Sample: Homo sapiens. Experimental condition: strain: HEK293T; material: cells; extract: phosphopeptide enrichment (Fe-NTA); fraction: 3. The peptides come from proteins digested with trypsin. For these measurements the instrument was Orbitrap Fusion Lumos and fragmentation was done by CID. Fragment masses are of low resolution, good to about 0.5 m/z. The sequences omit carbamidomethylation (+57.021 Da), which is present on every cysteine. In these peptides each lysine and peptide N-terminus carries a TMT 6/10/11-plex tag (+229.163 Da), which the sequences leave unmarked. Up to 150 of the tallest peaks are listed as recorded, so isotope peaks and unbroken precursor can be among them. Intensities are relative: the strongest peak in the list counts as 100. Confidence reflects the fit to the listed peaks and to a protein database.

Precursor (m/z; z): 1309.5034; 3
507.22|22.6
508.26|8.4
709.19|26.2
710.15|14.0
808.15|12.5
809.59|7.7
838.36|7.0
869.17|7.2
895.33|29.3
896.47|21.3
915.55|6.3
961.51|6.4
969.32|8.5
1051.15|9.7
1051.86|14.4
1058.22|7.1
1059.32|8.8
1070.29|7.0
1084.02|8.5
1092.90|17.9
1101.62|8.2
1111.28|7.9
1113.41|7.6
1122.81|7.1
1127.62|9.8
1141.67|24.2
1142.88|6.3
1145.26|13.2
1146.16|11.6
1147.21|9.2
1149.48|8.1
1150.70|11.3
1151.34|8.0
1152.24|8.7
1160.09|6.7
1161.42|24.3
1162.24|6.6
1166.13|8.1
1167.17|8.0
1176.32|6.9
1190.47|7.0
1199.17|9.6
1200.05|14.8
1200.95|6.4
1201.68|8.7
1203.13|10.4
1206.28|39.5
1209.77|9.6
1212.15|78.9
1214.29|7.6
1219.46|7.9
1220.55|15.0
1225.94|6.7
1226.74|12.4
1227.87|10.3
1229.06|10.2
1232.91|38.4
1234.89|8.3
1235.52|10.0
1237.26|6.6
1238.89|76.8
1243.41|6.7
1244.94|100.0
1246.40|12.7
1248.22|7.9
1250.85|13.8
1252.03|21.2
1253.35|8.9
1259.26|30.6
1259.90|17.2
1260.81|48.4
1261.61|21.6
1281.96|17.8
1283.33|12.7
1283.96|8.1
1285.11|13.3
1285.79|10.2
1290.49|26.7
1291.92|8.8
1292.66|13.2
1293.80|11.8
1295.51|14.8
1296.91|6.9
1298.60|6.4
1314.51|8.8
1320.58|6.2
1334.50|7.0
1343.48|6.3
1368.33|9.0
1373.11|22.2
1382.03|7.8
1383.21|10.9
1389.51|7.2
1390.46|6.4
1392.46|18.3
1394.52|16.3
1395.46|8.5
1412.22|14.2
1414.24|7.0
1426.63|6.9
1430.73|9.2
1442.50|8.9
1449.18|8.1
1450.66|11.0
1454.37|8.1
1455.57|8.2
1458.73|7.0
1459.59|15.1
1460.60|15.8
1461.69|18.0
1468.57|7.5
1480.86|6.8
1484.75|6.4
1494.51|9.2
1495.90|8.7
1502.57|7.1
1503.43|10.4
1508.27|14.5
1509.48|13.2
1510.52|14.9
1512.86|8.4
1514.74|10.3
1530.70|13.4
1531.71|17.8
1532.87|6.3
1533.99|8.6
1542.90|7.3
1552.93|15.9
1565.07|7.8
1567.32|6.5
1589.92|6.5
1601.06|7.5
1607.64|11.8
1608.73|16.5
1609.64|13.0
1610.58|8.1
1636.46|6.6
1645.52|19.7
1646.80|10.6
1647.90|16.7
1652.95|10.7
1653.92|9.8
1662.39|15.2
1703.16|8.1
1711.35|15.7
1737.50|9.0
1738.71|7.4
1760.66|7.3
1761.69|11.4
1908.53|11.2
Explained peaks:
- y12, 1259.26
- y9, 895.33
- y7 or b4-98, 709.19
- y5, 507.22
- y9 iso1, 896.47
- y16, 1645.52
- b9, 1394.52
- y14 iso1, 1460.60
- y14, 1459.59
- b11-98, 1510.52
- y15, 1530.70
- y11, 1145.26
- y8, 808.15
- y11 iso1, 1146.16
- b26^2+, 1652.95
- b6, 1051.15
- y22^2+, 1209.77
- b17^2+, 1199.17
- b12, 1737.50
- b15^2+, 1084.02
- b9 iso1, 1395.46
- y5 iso1, 508.26
- y17, 1760.66
- y26-98^2+, 1389.51
- y10, 1058.22
- b20^2+, 1334.50
- b5-98, 838.36
- y21^2+, 1160.09
- b14-98^2+, 961.51
Likeliest peptide: RS(ph)S(ph)SEDDDLDVES(ph)DFDDASINSYSVSDGSTSR [20%]; or RSS(ph)S(ph)EDDDLDVES(ph)DFDDASINSYSVSDGSTSR [20%]; or RS(ph)SS(ph)EDDDLDVES(ph)DFDDASINSYSVSDGSTSR [20%]; or other [40%]
These differ only in where the modification sits.
Measured neutral mass: 3925.488 Da